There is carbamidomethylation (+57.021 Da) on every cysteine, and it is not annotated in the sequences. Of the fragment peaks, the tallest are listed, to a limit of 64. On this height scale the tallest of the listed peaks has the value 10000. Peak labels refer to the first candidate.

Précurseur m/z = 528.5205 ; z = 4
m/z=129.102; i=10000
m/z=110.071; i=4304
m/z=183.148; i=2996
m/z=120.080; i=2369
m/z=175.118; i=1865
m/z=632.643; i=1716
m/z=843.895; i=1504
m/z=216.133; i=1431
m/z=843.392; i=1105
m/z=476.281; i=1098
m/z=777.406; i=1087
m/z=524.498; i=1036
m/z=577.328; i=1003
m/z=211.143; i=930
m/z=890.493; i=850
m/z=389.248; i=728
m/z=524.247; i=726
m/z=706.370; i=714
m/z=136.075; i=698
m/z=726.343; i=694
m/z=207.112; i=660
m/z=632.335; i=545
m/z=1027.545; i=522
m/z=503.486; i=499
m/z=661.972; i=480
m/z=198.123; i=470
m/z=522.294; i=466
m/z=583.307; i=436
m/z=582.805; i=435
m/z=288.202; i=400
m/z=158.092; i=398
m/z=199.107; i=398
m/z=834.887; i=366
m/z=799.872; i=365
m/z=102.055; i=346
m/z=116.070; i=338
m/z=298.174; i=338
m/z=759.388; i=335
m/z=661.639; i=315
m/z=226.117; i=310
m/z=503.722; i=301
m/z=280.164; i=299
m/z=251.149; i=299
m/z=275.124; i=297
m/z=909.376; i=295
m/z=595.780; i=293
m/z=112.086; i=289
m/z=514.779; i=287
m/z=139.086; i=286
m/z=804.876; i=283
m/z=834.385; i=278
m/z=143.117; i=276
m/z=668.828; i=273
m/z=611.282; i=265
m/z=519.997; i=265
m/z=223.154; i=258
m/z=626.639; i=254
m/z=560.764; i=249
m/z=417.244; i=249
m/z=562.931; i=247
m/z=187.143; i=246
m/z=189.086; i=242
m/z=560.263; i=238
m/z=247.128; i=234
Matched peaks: immonium H 110.07, internal PI-CO 183.15, immonium F 120.08, y1 175.12, y17+++ 632.64, y15++ isotope 843.90, b2 216.13, y15++ 843.39, y4 476.28, y7 777.41, y5 577.33, internal PI 211.14, y8 890.49, y3 389.25, y6 706.37, y13++ 726.34, y9 1027.55, b2-H2O 198.12, y10++ isotope 583.31, y10++ 582.81, y2 288.20, y1-NH3 158.09, b2-NH3 199.11, y15-NH3++ 834.89, y14++ 799.87, immonium E 102.06, internal PIS 298.17, y7-H2O 759.39, y5-H2O++ 280.16, internal HL 251.15, internal HH 275.12, immonium R-NH3 112.09, y15-H2O++ 834.39, y12++ 668.83, b11++ 611.28, internal HL-CO 223.15, internal TS 189.09, internal HH-CO 247.13
Peptide call: SKPISFDGDHHLAETSTIR
Confidence: almost certain
Chemical formula: C91H143N27O31
Calculated monoisotopic mass: 2110.0443 Da
Precursor error: +4.1 ppm
Matched intensity: 62%
Backbone bonds with an ion: 15 of 18
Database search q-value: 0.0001
From protein: BMA-UNC-68, isoform i; BMA-UNC-68, isoform j (Bma-unc-68, A0A1P6C3Y0)
Residues: 1365-1383
Precursor neutral mass: 2110.053 Da
Order not shown by the fragments: S1-K2, P3-I4, G8-D9

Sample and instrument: The analysed material came from Brugia malayi. Sample conditions: material: whole worms; time: adult male; treatment: PNGase F deglycosylation in 18O water; extract: total tryptic peptides (no enrichment). The protein sample was treated with trypsin for digestion. Mass spectrometer used: Q Exactive.